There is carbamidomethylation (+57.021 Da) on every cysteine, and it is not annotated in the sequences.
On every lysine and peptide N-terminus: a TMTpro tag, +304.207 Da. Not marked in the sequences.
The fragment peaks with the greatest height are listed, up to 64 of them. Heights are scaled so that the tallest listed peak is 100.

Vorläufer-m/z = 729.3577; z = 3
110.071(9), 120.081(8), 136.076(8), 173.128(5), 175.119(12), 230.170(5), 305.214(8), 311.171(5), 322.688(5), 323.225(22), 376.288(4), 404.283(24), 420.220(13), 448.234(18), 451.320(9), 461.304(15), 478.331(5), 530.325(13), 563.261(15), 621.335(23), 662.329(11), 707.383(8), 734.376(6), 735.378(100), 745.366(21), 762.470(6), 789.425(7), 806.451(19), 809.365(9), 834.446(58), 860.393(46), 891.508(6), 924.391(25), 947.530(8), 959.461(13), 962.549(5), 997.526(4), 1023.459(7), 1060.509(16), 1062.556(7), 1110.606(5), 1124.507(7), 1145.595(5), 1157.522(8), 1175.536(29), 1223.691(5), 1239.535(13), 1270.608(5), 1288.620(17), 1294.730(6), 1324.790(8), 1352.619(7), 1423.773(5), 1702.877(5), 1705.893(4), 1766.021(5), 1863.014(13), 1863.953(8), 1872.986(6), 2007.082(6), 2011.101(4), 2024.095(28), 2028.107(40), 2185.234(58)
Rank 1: VGCNVLDTVDM[Oxidation]VDCLR
P(correct): 99%
Chemical formula: C83[13C]7H153N23[15N]2O31S3; Monoisotopic mass: 2185.0502 Da; Precursor error: +0.5 ppm; Cleavages seen: 14 of 15; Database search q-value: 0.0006; Protein match: Neuroligin-3 (Nlgn3, Q62889); Observed mass: 2185.051 Da; Order not shown by the fragments: C14-L15
Peak assignments:
175.119 y1
305.214 tag ion
376.288 a1
404.283 b1
448.234 y3
461.304 b2
563.261 y4
621.335 b3
662.329 y5
707.383 a4
735.378 b4
745.366 y6-CH4SO
806.451 a5
809.365 y6
834.446 b5
860.393 y7-CH4SO
924.391 y7
947.530 b6
959.461 y8-CH4SO
1023.459 y8
1060.509 y9-CH4SO
1062.556 b7
1124.507 y9
1145.595 b8-H2O
1175.536 y10-CH4SO
1239.535 y10
1288.620 y11-CH4SO
1352.619 y11

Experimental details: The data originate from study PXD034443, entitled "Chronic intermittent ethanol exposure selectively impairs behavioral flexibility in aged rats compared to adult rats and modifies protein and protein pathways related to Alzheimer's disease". Sample origin: Rattus norvegicus. Conditions of this sample: material: hippocampus; time: aged (70 weeks old at start); tmt mix: ethanol gavage and water gavage rats; fraction: 19. Protein cleavage by trypsin. What were the spectra measured on? Q Exactive HF.